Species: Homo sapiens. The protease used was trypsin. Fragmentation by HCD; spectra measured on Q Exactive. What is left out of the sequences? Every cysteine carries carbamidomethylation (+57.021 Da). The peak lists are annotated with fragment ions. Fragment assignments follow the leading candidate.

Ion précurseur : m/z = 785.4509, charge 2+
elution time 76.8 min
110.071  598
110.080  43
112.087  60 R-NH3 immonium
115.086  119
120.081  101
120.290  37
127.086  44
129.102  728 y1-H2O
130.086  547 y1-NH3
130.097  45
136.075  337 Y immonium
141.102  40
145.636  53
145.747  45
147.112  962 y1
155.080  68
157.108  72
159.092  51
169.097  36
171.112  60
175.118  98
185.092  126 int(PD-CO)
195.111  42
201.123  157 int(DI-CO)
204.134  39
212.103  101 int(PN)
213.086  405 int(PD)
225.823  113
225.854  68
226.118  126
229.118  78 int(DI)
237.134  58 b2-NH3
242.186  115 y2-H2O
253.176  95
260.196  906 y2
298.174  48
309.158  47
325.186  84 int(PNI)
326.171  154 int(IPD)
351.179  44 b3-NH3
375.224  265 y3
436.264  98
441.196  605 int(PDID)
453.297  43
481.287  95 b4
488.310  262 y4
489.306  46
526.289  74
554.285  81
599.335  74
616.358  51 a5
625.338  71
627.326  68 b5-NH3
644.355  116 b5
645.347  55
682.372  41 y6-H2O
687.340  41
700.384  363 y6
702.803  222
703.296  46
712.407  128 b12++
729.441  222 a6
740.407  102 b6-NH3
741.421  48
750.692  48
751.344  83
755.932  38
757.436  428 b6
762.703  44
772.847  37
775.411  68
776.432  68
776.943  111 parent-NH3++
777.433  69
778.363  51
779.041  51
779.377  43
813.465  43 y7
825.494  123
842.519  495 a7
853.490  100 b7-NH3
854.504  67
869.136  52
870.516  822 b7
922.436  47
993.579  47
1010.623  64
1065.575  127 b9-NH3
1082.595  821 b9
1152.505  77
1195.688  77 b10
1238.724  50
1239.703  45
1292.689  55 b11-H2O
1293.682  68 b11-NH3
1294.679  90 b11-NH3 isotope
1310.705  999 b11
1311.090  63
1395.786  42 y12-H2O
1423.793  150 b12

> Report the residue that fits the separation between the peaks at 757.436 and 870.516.
The gap is 113.080, which matches leucine or isoleucine (L/I), residue mass 113.084.

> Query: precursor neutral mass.
1568.887 Da. Working: subtract the proton mass 1.00728 from the m/z, then multiply by 2.

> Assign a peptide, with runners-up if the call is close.
* RPNIYLIPDIDLK (prob. 0.99)

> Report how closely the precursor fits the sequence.
Compared with the calculated m/z (785.4536), the error amounts to -3.4 ppm.

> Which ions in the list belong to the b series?
b4, b5, b6, b7, b9, b10, b11 and b12.

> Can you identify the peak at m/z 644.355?
Peak m/z 644.355 -> b5: the first 5 residues (RPNIY), charge 1+.